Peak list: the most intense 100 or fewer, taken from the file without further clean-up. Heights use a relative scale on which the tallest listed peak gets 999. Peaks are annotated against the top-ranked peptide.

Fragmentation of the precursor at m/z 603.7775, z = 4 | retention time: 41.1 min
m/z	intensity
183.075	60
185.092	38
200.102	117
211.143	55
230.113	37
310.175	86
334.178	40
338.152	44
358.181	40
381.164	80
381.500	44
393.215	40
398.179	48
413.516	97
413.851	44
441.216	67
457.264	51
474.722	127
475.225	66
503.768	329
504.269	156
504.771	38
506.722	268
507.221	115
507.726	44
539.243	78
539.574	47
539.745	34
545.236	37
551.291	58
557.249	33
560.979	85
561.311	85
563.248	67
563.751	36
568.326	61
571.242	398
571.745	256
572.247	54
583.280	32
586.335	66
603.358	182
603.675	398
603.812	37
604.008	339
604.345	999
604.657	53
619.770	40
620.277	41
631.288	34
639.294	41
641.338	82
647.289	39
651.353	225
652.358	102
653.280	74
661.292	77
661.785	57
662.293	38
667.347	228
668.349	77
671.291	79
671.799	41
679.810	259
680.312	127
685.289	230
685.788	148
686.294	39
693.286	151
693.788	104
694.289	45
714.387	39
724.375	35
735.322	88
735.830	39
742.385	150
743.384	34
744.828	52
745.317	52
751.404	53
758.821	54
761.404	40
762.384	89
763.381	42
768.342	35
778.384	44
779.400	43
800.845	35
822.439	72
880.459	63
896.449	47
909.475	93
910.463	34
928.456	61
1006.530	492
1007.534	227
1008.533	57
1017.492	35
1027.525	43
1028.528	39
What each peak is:
y2: 310.175
b8^3: 338.152
b9^3: 381.164
b9^3 isotope: 381.500
b10^3: 413.516
b10^3 isotope: 413.851
y3: 441.216
b8^2: 506.722
b8^2 isotope: 507.221
b8^2 2nd isotope: 507.726
b13^3: 545.236
b9^2: 571.242
b9^2 isotope: 571.745
b9^2 2nd isotope: 572.247
b10^2: 619.770
b10^2 isotope: 620.277
y5: 651.353
y5 isotope: 652.358
b11^2: 693.286
b11^2 isotope: 693.788
b11^2 2nd isotope: 694.289
y6-NH3: 762.384
y6-NH3 isotope: 763.381
y7: 880.459
y8: 1027.525
y8 isotope: 1028.528
Best candidate: RRGHNEM(+15.99)DEPM(+15.99)FTQPLMYK, strong
Modifications: oxidation on M7 and oxidation on M11 | Formula: C102H158N30O32S3 | Calculated mass: 2411.0821 Da | Error: -0.5 ppm | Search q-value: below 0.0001 | From protein: 2-oxoglutarate dehydrogenase-like, mitochondrial (Ogdhl, E9Q7L0) | Protein's organism: Mus musculus | Precursor neutral mass: 2411.081 Da | Order not fixed by the main ion series: R1-D8, P15-L16, Y18-K19

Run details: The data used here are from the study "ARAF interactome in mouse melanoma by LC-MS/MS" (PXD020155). organism=Mus musculus. Enzyme: trypsin. Setup: Q Exactive HF-X, HCD.